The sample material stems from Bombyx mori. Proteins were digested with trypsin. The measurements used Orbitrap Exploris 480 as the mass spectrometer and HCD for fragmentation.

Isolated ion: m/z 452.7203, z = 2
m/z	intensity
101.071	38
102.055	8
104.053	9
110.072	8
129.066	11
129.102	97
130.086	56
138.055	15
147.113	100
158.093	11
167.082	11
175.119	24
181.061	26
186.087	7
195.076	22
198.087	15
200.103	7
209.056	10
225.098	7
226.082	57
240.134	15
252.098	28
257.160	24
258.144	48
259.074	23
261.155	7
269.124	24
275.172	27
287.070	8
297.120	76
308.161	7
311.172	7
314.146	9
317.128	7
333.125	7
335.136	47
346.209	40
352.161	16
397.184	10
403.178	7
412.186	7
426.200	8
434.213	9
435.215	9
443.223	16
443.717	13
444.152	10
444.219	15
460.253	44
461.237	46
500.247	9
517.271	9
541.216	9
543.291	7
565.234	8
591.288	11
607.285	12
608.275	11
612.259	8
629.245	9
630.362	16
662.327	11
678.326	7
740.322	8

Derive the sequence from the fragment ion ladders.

The 2+ precursor ion, m/z 452.7203, has neutral mass 903.426 Da.

Here is the y series, read from the C-terminus and starting from water plus a proton (19.018):
y1 147.113: +128.095 = K
y2 275.172: +128.059 = Q
y3 346.209: +71.037 = A
y4 460.253: +114.044 = N
y5 591.288: +131.035 = M
y6 662.327: +71.039 = A
From the end of the y ladder to the whole peptide (MH+): 242.11 = possibly N + Q

These steps get as far as [242.11 Da]AMNAQK, leaving the gaps open.

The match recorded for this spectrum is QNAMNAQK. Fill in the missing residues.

242.11: QN, 242.102 by calculation
Total: 903.423 Da calculated, 903.426 Da from the precursor.

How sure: 99%
Peak assignments: y1 (147.11), y1-H2O (129.10), b3-NH3 (297.12), b2-NH3 (226.08), y1-NH3 (130.09), y2-NH3 (258.14), y4 (460.25), y3 (346.21), a1 (101.07), y2 (275.17), y2-H2O (257.16), y4-NH3 (443.22), p-H2O²⁺ (443.72), y6 (662.33), y5 (591.29), NA-CO internal (158.09), b3 (314.15), b5-H2O (541.22), imm(M) (104.05), b6-H2O (612.26), NA internal (186.09), NAM internal (317.13), AQ internal (200.10), b2-H2O (225.10)